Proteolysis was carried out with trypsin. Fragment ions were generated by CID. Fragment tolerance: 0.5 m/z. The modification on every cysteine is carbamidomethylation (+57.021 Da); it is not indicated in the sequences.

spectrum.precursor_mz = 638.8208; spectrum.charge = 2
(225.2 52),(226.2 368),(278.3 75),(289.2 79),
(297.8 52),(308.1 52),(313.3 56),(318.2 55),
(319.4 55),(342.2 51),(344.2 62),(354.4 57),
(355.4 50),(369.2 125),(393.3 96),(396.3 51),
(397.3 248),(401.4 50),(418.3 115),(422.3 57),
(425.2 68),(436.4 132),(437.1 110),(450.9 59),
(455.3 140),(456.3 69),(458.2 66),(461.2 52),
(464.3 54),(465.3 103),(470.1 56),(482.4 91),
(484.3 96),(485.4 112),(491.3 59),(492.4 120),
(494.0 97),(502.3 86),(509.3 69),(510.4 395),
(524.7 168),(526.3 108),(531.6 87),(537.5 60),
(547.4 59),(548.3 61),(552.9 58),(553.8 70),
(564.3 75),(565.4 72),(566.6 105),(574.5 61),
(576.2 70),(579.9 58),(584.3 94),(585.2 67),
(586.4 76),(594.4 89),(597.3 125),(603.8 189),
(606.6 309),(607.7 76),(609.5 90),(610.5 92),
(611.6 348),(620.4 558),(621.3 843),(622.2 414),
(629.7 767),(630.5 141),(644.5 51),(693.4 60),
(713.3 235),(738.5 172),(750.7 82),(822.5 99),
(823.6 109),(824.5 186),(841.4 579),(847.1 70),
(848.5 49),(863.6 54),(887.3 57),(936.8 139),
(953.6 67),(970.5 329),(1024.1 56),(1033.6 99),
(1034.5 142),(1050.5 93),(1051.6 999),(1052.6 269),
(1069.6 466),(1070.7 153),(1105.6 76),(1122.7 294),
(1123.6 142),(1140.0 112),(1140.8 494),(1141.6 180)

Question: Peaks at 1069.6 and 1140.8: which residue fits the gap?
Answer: Observed difference: 71.2. Matching residue: alanine (A). Residue mass: 71.0.

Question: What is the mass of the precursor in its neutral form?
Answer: Subtract 1.00728 from the m/z and multiply the result by 2: 1275.627 Da.

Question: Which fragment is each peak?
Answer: y2 (226.2) | y4 (455.3) | y5 (584.3) | y6 (713.3) | y7 (841.4) | y8 (970.5) | y9 (1069.6) | y10 (1140.8) | b4 (436.4) | b5 (564.3) | b6 (693.4) | b7 (822.5) | b9 (1051.6) | b10 (1122.7) | y8-17 (953.6) | b3-18 (289.2) | b4-18 (418.3) | b5-17 (547.4) | b9-18 (1033.6) | b9-17 (1034.5) | b10-17 (1105.6) | precursor-18^2 (629.7) | b9 iso1 (1052.6) | y9 iso1 (1070.7) | b10 iso1 (1123.6)

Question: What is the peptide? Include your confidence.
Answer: K(+8.01)AVEQEENDAK(+8.01) 99%

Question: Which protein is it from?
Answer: Small ribosomal subunit protein bS1 (rpsA, Q99U14), residues 173 to 183.